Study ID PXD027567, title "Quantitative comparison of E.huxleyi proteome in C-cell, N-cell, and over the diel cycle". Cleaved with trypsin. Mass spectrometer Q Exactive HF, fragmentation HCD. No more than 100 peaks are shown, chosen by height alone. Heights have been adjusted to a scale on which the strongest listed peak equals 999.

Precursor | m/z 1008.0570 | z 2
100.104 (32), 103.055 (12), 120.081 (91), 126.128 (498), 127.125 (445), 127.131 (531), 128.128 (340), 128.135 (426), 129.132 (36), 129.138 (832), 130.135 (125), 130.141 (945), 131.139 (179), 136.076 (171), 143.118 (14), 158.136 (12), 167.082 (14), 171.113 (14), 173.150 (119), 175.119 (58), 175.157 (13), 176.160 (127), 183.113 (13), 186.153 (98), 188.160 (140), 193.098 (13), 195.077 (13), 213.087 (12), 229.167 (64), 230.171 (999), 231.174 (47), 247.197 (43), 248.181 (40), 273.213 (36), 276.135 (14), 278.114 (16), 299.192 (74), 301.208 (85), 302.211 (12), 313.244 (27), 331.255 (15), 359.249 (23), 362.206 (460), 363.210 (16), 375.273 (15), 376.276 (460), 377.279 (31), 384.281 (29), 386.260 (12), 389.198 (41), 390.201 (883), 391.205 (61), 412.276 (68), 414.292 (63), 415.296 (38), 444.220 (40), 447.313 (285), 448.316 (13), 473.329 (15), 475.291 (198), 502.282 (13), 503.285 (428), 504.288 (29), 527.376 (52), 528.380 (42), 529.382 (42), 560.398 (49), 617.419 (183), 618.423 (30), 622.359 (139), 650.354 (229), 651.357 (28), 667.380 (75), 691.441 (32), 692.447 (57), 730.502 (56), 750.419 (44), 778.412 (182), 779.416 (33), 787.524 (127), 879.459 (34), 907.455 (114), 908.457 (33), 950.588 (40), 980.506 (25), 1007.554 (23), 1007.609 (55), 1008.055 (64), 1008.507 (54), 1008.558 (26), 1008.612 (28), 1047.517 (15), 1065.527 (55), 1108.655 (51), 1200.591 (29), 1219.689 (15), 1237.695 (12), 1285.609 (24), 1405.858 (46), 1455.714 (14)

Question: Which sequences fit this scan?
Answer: (tmt)-C(cam)LFQETGYGLGLAK(tmt) - secure

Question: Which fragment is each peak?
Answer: 376.276 [y1], 447.313 [y2], 560.398 [y3], 617.419 [y4], 730.502 [y5], 787.524 [y6], 950.588 [y7], 1108.655 [y9], 1237.695 [y10], 390.201 [b1], 503.285 [b2], 650.354 [b3], 778.412 [b4], 907.455 [b5], 1065.527 [b7], 1285.609 [b9], 1455.714 [b11], 359.249 [y1-NH3], 1219.689 [y10-H2O], 1047.517 [b7-H2O], 362.206 [a1], 475.291 [a2], 622.359 [a3], 750.419 [a4], 879.459 [a5], 1008.055 [precursor(2+)], 143.118 [int(GL-CO)], 171.113 [int(GL)], 276.135 [int(FQ)], 278.114 [int(GYG)], 120.081 [immonium F], 136.076 [immonium Y], 230.171 [tag ion], 126.128 [reporter ion], 127.125 [reporter ion], 127.131 [reporter ion], 128.128 [reporter ion], 128.135 [reporter ion], 129.132 [reporter ion], 129.138 [reporter ion], 130.135 [reporter ion], 130.141 [reporter ion], 131.139 [reporter ion], 231.174 [tag ion 13C], 363.210 [a1 13C], 377.279 [y1 13C], 391.205 [b1 13C], 448.316 [y2 13C], 504.288 [b2 13C], 618.423 [y4 13C], 651.357 [b3 13C], 779.416 [b4 13C], 908.457 [b5 13C], 1008.558 [precursor(2+) 13C]

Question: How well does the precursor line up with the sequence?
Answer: The theoretical m/z is 1008.0554, which gives an error of +1.5 ppm.

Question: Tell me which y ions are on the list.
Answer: y1, y2, y3, y4, y5, y6, y7, y9 and y10.

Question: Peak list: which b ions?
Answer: b1, b2, b3, b4, b5, b7, b9 and b11.